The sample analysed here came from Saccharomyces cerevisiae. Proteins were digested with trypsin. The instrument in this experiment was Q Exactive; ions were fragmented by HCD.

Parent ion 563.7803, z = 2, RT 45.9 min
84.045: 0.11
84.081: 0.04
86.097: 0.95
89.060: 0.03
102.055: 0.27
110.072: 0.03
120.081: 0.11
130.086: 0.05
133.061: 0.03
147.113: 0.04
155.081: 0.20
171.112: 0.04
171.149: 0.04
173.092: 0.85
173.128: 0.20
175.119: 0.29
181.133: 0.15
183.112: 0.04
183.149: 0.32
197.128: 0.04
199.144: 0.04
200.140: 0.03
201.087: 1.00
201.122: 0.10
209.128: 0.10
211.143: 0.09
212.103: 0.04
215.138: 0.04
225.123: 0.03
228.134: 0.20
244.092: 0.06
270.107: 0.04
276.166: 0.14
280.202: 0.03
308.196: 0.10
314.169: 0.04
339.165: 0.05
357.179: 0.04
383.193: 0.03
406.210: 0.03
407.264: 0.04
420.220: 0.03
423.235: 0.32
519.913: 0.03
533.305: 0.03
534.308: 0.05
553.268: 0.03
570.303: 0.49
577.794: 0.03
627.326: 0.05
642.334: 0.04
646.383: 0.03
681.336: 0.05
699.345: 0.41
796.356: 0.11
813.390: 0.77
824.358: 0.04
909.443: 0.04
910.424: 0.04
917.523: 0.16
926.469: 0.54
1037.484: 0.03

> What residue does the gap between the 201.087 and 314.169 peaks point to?
The gap is 113.082, which matches leucine or isoleucine (L/I), residue mass 113.084.

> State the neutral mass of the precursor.
1125.546 Da [(m/z − 1.00728) × 2].

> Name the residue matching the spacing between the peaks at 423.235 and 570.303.
Taking the difference yields 147.068, in agreement with phenylalanine (F), residue mass 147.068.

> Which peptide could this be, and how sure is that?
{"AELNEFFTR": "confident"}

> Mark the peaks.
y1 at 175.119, y2 at 276.166, y3 at 423.235, y4 at 570.303, y5 at 699.345, y6 at 813.390, y7 at 926.469, b2 at 201.087, b3 at 314.169, y3-NH3 at 406.210, y5-H2O at 681.336, y6-NH3 at 796.356, y7-NH3 at 909.443, a2 at 173.092, internal-LN-CO at 200.140, internal-LN at 228.134, internal-NE at 244.092, internal-ELN-H2O at 339.165, internal-ELN at 357.179, imm E-H2O at 84.045, imm L/I at 86.097, imm E at 102.055, imm F at 120.081

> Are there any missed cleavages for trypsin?
None present.

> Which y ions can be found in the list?
y1, y2, y3, y4, y5, y6 and y7.

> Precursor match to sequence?
The error is +0.5 ppm relative to the theoretical m/z of 563.7800.

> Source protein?
Small ribosomal subunit protein uS3 (RPS3, P05750), residues 19 to 27.